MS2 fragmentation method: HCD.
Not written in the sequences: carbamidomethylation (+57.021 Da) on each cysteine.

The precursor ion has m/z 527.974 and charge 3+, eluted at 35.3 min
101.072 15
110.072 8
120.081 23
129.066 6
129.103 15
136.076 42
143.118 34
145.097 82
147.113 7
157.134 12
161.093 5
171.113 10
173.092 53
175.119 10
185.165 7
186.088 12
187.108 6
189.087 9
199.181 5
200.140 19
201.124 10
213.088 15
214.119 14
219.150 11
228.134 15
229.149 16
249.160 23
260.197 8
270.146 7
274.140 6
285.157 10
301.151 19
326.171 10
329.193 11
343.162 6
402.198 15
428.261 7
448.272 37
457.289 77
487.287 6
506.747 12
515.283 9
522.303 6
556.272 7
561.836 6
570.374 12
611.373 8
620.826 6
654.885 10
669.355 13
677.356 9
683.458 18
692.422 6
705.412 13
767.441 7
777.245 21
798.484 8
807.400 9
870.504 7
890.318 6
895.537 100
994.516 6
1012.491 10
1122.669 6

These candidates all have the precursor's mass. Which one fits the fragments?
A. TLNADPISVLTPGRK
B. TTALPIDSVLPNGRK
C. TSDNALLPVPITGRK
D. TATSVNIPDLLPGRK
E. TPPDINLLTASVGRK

Candidate D. b and y ions matched to peaks: 3 for A, 4 for B, 2 for C, 15 for D and 1 for E.

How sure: secure, 99%
Annotated peaks: 129.103: y1-H2O, 145.097: a2, 147.113: y1, 161.093: int. TS-CO, 173.092: b2, 187.108: int. SV, 189.087: int. TS, 200.140: int. NI-CO, 213.088: int. PD, 214.119: int. VN, 228.134: int. NI, 229.149: y4²⁺, 274.140: b3, 301.151: int. SVN, 326.171: int. IPD, 343.162: b4-H2O, 402.198: int. TSVN, 448.272: y8²⁺, 457.289: y4, 556.272: b6-H2O, 561.836: y10²⁺, 570.374: y5, 611.373: y11²⁺, 654.885: y12²⁺, 669.355: b7-H2O, 683.458: y6, 705.412: y13²⁺, 798.484: y7, 895.537: y8, 994.516: b10-H2O, 1122.669: y10